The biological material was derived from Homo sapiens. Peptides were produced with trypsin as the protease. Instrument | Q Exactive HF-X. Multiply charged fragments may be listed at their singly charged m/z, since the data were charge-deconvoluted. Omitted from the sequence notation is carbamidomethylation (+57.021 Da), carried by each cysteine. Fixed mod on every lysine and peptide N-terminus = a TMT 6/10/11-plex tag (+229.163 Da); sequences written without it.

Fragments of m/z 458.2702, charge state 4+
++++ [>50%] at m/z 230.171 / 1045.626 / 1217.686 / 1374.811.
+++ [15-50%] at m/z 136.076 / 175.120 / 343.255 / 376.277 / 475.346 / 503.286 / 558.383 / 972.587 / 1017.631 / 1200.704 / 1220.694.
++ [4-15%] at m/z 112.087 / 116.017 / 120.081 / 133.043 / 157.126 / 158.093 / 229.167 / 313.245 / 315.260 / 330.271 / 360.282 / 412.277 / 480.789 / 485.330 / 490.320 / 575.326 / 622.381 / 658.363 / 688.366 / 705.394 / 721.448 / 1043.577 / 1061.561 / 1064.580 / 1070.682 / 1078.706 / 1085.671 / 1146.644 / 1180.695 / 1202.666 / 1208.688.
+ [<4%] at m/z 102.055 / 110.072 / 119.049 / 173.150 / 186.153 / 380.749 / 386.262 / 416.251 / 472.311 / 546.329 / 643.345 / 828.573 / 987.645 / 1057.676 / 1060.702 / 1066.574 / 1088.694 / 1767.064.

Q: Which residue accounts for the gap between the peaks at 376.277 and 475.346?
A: They sit 99.069 apart, and that matches valine (V) (residue mass 99.068).

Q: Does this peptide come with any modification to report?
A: Yes, oxidation on M7.

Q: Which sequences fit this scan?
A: ICANKYM[+15.9949]VK
Confidence in the match: almost certain, 99%
Next best: none

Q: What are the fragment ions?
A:
y1 376.277
y2 475.346
y3 622.381
b1 343.255
b2 503.286
b4 688.366
b5 1045.626
b6 1208.688
y3-CH4SO 558.383
y4-CH4SO 721.448
y5-CH4SO 1078.706
a1 315.260
a3 546.329
a5 1017.631
a6 1180.695
Imm-C(cam) 133.043
Imm-Y 136.076
tag ion 230.171

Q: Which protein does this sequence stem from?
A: Ribosomal protein uL16-like (RPL10L, Q96L21), residues 70 to 78; it is shared, with other genes numbering 1.

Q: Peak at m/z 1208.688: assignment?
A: The peak at m/z 1208.688 is the ion b6, which here means the first 6 residues (ICANKY), charge 1+.

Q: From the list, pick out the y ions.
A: y1, y2 and y3.